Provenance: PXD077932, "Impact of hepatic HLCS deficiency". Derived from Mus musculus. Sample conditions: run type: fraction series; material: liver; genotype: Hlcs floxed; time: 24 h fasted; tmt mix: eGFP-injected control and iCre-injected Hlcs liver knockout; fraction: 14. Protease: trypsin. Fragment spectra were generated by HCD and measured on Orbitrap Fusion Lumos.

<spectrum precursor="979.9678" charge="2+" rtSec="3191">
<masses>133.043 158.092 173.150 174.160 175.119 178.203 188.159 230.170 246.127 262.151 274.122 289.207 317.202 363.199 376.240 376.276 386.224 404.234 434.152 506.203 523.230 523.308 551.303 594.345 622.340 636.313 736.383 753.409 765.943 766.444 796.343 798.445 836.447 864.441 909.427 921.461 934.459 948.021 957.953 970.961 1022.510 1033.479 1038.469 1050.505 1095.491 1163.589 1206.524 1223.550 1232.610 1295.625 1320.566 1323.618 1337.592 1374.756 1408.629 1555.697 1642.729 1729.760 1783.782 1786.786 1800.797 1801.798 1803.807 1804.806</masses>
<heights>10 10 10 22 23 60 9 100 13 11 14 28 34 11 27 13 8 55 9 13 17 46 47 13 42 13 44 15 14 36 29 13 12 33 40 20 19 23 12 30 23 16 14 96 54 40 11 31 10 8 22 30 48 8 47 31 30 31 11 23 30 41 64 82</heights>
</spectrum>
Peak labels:
230.170 → whole tag
1050.505 → b8
404.234 → b2
1095.491 → y9
1337.592 → y11
1408.629 → y12
551.303 → b3
523.308 → a3
736.383 → b5
622.340 → b4
1163.589 → b9
909.427 → y7
317.202 → b1
864.441 → b6
1555.697 → y13
1223.550 → y10
1323.618 → b10
970.961 → p-H2O^2+
1642.729 → y14
796.343 → y6
289.207 → a1
376.240 → a2
1022.510 → a8
175.119 → y1
1320.566 → y11-NH3
921.461 → b7
523.230 → y4
1033.479 → b8-NH3
1038.469 → y8
274.122 → internal IC(+57.02)
594.345 → a4
506.203 → y4-NH3
636.313 → y5
246.127 → internal IC(+57.02)-CO
836.447 → a6
1206.524 → y10-NH3
262.151 → y2
363.199 → y3
133.043 → immonium C(cam)
158.092 → y1-NH3
434.152 → internal C(+57.02)LC(+57.02)
1295.625 → a10
386.224 → b2-H2O
Peptide: (+229.16)-SSFANQGEIC(+57.02)LC(+57.02)TSR, confident, 99%
Formula: C77[13C]4H132N23[15N]O28S2
Error: +1.1 ppm
Backbone bonds with an ion: 14 of 14
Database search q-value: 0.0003
Protein match: 2-aminomuconic semialdehyde dehydrogenase (Aldh8a1, Q8BH00)
Residues the ladder does not order: none